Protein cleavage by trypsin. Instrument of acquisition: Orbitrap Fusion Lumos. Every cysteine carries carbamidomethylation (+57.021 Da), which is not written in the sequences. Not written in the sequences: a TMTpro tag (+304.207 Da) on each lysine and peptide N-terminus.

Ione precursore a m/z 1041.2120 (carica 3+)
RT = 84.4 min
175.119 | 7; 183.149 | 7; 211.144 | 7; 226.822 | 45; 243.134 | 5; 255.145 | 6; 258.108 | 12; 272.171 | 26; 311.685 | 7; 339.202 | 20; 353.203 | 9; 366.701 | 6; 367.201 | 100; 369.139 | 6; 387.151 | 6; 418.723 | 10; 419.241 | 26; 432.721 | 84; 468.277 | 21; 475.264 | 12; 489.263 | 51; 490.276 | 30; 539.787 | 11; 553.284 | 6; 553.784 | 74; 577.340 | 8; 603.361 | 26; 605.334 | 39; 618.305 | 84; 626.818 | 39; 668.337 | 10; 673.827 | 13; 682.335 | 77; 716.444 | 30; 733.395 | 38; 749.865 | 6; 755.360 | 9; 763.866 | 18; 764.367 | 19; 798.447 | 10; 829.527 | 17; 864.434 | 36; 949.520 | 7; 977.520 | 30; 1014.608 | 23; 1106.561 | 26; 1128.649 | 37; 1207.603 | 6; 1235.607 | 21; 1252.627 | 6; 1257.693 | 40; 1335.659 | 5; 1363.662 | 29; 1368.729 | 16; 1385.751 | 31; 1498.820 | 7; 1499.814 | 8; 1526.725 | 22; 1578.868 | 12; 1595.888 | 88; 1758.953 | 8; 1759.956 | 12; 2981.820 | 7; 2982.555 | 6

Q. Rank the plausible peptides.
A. YHQMLEEQYPLQENGQILLAFPR [0.99]

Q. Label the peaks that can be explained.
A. b3 2+ (367.20); y14 (1595.89); b7 2+ (618.31); b4 2+ (432.72); b8 2+ (682.34); b6 2+ (553.78); b5 2+ (489.26); y11 (1257.69); b2 (605.33); b3 (733.40); y10 (1128.65); b4 (864.43); y12 (1385.75); y4 (490.28); y6 (716.44); b5 (977.52); b8 (1363.66); y2 (272.17); y3 (419.24); b6 (1106.56); y5 (603.36); y9 (1014.61); b9 (1526.73); b7 (1235.61); b1 (468.28); int(PLQ) (339.20); b9 2+ M+1 (764.37); b9 2+ (763.87); y7 (829.53); y12-NH3 (1368.73); b8-NH3 2+ (673.83); y15 M+1 (1759.96); y14-NH3 (1578.87); int(EQ) (258.11); y14 2+ (798.45); b9-NH3 2+ (755.36); a2 (577.34); y15 (1758.95); int(PL-CO) (183.15); int(PL) (211.14); y1 (175.12); a5 (949.52); int(EEQ-H2O) (369.14); y2-NH3 (255.15); a7 (1207.60); int(EEQ) (387.15); int(LE) (243.13); a8 (1335.66)

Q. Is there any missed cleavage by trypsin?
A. Count: 0.

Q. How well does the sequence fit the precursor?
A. Since the calculated m/z is 1041.2082, the error works out to +3.7 ppm.

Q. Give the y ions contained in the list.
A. y1, y2, y3, y4, y5, y6, y7, y9, y10, y11, y12, y14 and y15.